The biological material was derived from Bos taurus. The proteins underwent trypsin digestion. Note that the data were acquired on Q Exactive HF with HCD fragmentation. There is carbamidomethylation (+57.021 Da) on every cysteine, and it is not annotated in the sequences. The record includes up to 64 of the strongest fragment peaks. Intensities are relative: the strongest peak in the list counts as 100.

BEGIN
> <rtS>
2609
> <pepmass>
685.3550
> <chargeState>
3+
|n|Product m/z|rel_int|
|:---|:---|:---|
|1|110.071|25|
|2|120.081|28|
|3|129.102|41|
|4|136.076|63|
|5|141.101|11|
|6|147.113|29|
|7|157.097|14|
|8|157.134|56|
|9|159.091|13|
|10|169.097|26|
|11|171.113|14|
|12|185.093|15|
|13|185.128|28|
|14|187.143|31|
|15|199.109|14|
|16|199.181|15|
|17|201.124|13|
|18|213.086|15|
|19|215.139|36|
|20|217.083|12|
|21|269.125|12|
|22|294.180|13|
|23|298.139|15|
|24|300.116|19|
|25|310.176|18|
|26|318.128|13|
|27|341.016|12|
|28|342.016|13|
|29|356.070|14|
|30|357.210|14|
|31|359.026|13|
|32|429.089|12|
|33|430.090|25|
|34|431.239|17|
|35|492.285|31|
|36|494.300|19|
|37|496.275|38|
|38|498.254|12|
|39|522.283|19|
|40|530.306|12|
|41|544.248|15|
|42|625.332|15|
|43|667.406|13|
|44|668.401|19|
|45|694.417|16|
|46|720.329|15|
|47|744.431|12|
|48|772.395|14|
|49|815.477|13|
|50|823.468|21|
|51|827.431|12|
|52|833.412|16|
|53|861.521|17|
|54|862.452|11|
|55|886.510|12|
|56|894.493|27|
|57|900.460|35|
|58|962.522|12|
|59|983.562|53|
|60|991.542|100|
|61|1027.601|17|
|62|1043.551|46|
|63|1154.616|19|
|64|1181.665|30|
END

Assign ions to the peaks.
y1 at 147.113 | y2 at 310.176 | y4 at 494.300 | y6 at 694.417 | y7 at 823.468 | y8 at 894.493 | y9 at 991.542 | y9++ at 496.275 | y10 at 1154.616 | b3 at 357.210 | b6 at 625.332 | b7 at 772.395 | b8 at 900.460 | y1-H2O at 129.102 | internal PGN at 269.125 | internal PAE at 298.139 | internal PAETV at 498.254 | internal PGNFQ at 544.248 | Imm-F at 120.081 | Imm-Y at 136.076

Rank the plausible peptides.
LKDPGNFQYPAETVLAYK, probability 0.99
Likely also present: AISETLAADPTPAATIVHFK, charge 3, m/z 685.03; its peaks: b2 at 185.128 | y2 at 294.180 | y3 at 431.239 | y4 at 530.306 | y7 at 815.477 | y8 at 886.510 | y9 at 983.562 | y11 at 1181.665